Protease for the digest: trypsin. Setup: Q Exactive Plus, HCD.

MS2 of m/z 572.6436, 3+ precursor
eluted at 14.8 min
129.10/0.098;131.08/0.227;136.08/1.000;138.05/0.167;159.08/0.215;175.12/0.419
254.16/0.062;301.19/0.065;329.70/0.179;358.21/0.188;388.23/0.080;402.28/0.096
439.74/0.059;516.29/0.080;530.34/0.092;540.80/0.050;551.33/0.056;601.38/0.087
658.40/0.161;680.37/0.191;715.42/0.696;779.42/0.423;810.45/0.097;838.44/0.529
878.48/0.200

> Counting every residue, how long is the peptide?
A total of 16 residues.

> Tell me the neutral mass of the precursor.
1714.909 Da = 3 × (m/z − 1.00728).

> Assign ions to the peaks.
175.12,y1 +R
402.28,y3 +VK
530.34,y4 +Q
601.38,y5 +A
301.19,y5 2+
658.40,y6 +G
329.70,y6 2+
715.42,y7 +G
358.21,y7 2+
878.48,y8 +Y
439.74,y8 2+
779.42,y14 2+
159.08,b2 +AS
838.44,b8
131.08,a2
810.45,a8
254.16,PR internal
551.33,PRPIS internal
680.37,PRPISE internal
136.08,Imm-Y

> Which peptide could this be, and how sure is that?
ASPRPISEYGGAQVKR (confidence 99%)

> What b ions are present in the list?
b2 and b8.

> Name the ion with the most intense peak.
m/z 136.08 is identified as Imm-Y, representing the immonium ion of tyrosine.

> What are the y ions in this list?
y1, y3, y4, y5, y6, y7, y8 and y14.

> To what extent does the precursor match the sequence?
Theory gives m/z 572.6444; the error is then -1.5 ppm.